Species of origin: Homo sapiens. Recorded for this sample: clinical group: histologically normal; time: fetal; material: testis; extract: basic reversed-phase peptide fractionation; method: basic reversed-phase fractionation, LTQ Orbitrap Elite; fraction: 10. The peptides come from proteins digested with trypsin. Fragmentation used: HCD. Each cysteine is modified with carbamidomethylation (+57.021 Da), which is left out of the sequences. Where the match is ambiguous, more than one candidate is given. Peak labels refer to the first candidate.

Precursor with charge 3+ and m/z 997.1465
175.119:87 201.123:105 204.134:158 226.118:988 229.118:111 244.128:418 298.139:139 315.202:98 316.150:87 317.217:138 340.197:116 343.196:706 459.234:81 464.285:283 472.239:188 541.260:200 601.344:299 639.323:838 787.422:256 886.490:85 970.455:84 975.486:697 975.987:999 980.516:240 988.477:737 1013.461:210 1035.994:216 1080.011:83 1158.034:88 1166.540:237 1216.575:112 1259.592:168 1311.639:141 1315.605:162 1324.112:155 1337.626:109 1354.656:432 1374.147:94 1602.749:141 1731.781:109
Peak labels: int(VE-CO) at 201.12, y2 at 204.13, b2-H2O at 226.12, int(VE) at 229.12, b2 at 244.13, int(VES-H2O) at 298.14, a3 at 315.20, int(VES) at 316.15, y3 at 317.22, int(PNK) at 340.20, b3 at 343.20, y4 at 464.29, b4 at 472.24, b5-H2O at 541.26, y5 at 601.34, y6 at 787.42, y7 at 886.49, y17^2 at 1035.99, y20-NH3^2 at 1158.03, y20^2 at 1166.54, y22^2 at 1259.59, y23-NH3^2 at 1315.61, y23^2 at 1324.11, y13 at 1602.75, y14 at 1731.78
Peptide candidates:
1. (carb)-SLVESVSSSPNKESNEEEQVWHFLGK: 99%
PTMs: carbamylation on the N-terminus; Molecular formula: C129H197N35O47; Monoisotopic mass: 2988.4101 Da; Mass error: +2.5 ppm; Intensity explained: 53%; Source protein: Inorganic pyrophosphatase 2, mitochondrial (PPA2, Q9H2U2); Position in protein: 309-334; Species: Homo sapiens; Measured neutral mass: 2988.418 Da